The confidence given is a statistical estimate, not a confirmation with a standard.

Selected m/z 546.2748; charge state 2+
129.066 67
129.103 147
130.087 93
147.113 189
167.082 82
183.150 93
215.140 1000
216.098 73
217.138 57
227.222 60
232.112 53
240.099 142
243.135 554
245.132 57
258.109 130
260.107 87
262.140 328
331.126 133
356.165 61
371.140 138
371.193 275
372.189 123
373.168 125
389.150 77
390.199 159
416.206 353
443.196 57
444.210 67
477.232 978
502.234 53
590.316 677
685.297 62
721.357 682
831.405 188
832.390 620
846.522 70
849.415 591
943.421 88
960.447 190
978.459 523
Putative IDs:
#1 IEQMISDQK (confidence 70%)
#2 IEQMISQDK (confidence 30%)
The order of two neighbouring residues is in doubt.
Measured neutral mass: 1090.535 Da
Fragment annotation (first sequence): 129.10 -> y1-18, 130.09 -> y1-17, 147.11 -> y1, 215.14 -> a2, 217.14 -> int MI-28, 232.11 -> int QM-28, 240.10 -> int EQ-18, 243.14 -> b2, 245.13 -> int MI, 258.11 -> int EQ, 260.11 -> int QM, 331.13 -> int SDQ, 371.14 -> int EQM-18, 371.19 -> b3, 372.19 -> y3-18, 373.17 -> y3-17, 389.15 -> int EQM, 390.20 -> y3, 416.21 -> y7-18(2+), 444.21 -> int ISDQ, 477.23 -> y4, 502.23 -> b4, 590.32 -> y5, 721.36 -> y6, 831.41 -> y7-18, 832.39 -> y7-17, 849.42 -> y7, 960.45 -> y8-18, 978.46 -> y8

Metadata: The sample under study is from Danio rerio. Enzymatic digestion was performed using trypsin. The peptide ions were fragmented by HCD.